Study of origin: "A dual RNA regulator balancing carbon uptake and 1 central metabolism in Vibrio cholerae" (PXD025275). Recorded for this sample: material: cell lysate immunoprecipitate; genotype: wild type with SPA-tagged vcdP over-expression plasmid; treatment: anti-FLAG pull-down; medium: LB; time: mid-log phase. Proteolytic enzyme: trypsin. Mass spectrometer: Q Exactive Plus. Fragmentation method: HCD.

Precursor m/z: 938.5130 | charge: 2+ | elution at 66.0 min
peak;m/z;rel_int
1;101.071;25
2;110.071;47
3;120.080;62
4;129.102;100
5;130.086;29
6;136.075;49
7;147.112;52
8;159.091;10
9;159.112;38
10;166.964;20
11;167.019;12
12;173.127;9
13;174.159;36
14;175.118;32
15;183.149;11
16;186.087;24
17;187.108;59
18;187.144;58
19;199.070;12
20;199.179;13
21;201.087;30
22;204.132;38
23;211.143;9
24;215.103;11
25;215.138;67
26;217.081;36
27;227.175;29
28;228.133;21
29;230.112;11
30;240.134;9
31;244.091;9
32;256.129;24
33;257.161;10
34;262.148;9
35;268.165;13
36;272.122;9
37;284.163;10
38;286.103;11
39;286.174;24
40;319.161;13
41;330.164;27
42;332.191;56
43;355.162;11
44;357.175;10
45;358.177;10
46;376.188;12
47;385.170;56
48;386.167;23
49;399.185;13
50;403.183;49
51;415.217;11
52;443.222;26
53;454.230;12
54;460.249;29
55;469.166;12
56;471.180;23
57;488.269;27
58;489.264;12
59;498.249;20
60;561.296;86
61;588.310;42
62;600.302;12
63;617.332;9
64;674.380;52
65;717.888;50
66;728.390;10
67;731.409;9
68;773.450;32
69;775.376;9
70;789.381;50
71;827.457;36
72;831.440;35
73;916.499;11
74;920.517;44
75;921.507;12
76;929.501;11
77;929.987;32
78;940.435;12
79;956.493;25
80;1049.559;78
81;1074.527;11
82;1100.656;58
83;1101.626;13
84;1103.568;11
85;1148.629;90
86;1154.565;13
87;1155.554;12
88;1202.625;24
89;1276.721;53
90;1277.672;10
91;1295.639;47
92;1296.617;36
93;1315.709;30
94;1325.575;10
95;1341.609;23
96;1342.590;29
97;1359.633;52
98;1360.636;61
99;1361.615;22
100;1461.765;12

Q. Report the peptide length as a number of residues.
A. 17 residues long.

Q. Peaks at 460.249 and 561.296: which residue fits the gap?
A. Gap: 101.047 | Match: threonine (T) | Residue mass: 101.048

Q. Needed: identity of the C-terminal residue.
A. Lysine, symbol K.

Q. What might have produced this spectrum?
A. TLAEGQKVEFVITQGQK, probability 99%

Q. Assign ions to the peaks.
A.
* 147.112 = y1
* 332.191 = y3
* 460.249 = y4
* 561.296 = y5
* 674.380 = y6
* 773.450 = y7
* 920.517 = y8
* 1049.559 = y9
* 1148.629 = y10
* 1276.721 = y11
* 731.409 = y13(2+)
* 831.440 = y15(2+)
* 215.138 = b2
* 286.174 = b3
* 415.217 = b4
* 600.302 = b6
* 728.390 = b7
* 827.457 = b8
* 956.493 = b9
* 1103.568 = b10
* 1202.625 = b11
* 1315.709 = b12
* 129.102 = y1-H2O
* 130.086 = y1-NH3
* 257.161 = y2-H2O
* 443.222 = y4-NH3
* 268.165 = b3-H2O
* 454.230 = b5-H2O
* 187.144 = a2
* 929.501 = p-H2O(2+)
* 929.987 = p-NH3(2+)
* 358.177 = int VEF-H2O
* 376.188 = int VEF
* 386.167 = int AEGQ
* 101.071 = immonium Q
* 120.080 = immonium F